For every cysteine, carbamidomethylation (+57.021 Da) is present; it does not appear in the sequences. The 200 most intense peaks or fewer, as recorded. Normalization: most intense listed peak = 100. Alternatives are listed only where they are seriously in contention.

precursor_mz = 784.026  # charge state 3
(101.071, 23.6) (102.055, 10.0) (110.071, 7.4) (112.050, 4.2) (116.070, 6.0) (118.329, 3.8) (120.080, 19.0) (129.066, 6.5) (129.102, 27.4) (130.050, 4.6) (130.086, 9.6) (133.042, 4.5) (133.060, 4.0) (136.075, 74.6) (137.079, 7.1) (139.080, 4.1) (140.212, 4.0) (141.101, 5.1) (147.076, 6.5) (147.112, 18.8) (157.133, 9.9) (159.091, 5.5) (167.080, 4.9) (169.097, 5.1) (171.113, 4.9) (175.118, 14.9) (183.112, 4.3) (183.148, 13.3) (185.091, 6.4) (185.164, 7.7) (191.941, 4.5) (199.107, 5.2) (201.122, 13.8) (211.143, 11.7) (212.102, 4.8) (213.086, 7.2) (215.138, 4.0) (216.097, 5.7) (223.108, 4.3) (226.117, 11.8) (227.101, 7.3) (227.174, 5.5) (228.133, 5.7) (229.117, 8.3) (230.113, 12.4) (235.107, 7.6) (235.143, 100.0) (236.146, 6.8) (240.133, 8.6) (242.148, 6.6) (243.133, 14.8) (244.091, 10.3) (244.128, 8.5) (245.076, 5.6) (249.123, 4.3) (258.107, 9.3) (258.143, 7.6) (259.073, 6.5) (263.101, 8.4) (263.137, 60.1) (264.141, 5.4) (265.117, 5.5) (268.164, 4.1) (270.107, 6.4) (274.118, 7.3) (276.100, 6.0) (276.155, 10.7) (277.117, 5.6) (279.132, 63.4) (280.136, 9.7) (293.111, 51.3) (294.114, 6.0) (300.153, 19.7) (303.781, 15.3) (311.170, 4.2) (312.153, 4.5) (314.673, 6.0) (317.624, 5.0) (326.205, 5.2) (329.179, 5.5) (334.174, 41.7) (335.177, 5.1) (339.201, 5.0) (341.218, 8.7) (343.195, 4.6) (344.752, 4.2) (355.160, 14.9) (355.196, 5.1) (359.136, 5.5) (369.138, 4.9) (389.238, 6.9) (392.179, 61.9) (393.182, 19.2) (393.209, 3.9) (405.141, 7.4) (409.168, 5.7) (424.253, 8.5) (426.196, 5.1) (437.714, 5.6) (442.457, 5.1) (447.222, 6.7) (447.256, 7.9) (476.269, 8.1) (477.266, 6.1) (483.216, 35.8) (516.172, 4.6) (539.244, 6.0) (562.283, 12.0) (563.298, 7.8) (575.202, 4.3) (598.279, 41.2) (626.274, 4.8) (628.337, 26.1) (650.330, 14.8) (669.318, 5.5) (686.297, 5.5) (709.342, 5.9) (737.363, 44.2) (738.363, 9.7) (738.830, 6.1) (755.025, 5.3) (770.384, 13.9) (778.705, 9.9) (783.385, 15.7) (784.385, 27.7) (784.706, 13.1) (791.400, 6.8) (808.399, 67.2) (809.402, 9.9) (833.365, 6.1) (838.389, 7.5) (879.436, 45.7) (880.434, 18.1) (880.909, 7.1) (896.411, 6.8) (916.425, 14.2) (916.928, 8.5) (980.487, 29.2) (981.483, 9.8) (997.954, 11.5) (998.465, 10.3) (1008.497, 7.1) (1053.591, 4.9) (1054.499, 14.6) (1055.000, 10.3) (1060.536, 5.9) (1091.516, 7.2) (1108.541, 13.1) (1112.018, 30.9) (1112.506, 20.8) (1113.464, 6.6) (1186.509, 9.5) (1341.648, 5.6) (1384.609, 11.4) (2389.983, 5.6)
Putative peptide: YVALDFEQEM(ox)QTAASSSSLEK (prob. 99%)
Modifications: oxidation on M10 | Share of listed intensity explained: 48% | Bonds covered: 18 of 20 | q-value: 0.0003 | Termini: one end was not made by the enzyme
Peak labels: [(147.11, "y1"), (276.16, "y2"), (389.24, "y3"), (476.27, "y4"), (563.30, "y5"), (650.33, "y6"), (737.36, "y7"), (808.40, "y8"), (879.44, "y9"), (980.49, "y10"), (1108.54, "y11"), (1384.61, "y13"), (263.14, "b2"), (334.17, "b3"), (447.26, "b4"), (562.28, "b5"), (709.34, "b6"), (838.39, "b7"), (129.10, "y1-H2O"), (130.09, "y1-NH3"), (258.14, "y2-H2O"), (1091.52, "y11-NH3"), (235.14, "a2"), (171.11, "internal VA"), (183.11, "internal SL-H2O"), (201.12, "internal SL"), (212.10, "internal QT-H2O"), (215.14, "internal LE-CO"), (226.12, "internal TAA-H2O"), (229.12, "internal LD"), (230.11, "internal QT"), (235.11, "internal DF-CO"), (243.13, "internal LE"), (244.13, "internal TAA"), (249.12, "internal FE-CO"), (258.11, "internal EQ"), (263.10, "internal DF"), (276.10, "internal M(ox)Q"), (277.12, "internal FE"), (300.15, "internal ALD"), (405.14, "internal QEM(ox)"), (447.22, "internal ALDF"), (101.07, "Imm-Q"), (102.06, "Imm-E"), (120.08, "Imm-F"), (136.08, "Imm-Y"), (137.08, "Imm-Y 13C"), (236.15, "a2 13C"), (264.14, "b2 13C"), (335.18, "b3 13C"), (738.36, "y7 13C"), (809.40, "y8 13C"), (880.43, "y9 13C"), (981.48, "y10 13C")]

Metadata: Biological source: Actinia fragacea. Experimental condition: extract: SDT buffer protein extract, trypsin digest. The protein sample was treated with trypsin for digestion. Instrument: Q Exactive HF, HCD.